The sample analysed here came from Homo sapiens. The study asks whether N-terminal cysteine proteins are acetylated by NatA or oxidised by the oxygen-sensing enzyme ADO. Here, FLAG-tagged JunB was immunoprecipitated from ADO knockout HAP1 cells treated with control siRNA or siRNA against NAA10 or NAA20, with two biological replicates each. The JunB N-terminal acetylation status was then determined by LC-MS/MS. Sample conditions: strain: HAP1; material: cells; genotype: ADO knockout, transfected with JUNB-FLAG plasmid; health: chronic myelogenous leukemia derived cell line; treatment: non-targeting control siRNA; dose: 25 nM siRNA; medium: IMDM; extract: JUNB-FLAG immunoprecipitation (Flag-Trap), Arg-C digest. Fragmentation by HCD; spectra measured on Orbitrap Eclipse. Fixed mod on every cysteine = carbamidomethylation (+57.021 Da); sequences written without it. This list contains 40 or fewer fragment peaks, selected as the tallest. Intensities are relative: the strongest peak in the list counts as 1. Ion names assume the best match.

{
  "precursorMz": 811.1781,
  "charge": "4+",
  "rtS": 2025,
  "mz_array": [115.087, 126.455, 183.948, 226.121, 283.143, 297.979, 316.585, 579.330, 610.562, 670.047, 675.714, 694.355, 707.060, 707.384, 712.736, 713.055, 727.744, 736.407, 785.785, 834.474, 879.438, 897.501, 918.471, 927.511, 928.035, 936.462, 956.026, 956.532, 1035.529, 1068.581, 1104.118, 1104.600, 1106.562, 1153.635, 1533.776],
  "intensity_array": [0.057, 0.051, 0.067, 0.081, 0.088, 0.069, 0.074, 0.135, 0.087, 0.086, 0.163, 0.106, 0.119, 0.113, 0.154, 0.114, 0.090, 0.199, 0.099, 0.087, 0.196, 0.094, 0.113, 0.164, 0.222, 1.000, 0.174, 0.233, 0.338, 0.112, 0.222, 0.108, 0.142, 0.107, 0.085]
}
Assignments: y5 579.330; y6 +D 694.355; y8 +GQ 879.438; y9 +G 936.462; y10 +V 1035.529; y11 +A 1106.562; b15^2 834.474; b17^2 +GE 927.511; b18^2 +G 956.026; b20^2 +PQ 1068.581; b21^3 +A 736.407; b22^2 +V 1153.635; int PQ 226.121; int GPQ 283.143; b18^2 M+1 956.532
Matches:
- SKLRPAKSQDKSLLDGEGPQAVGGQDVAFSR | 0.90
Formula: C138H229N43O47
Monoisotopic mass: 3240.6851 Da
Mass error: -0.6 ppm
Cleavages seen: 9 of 30
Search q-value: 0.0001
Residues whose order the peaks leave open: S1-D15, G16-E17, P19-Q20, G24-Q25, V27-R31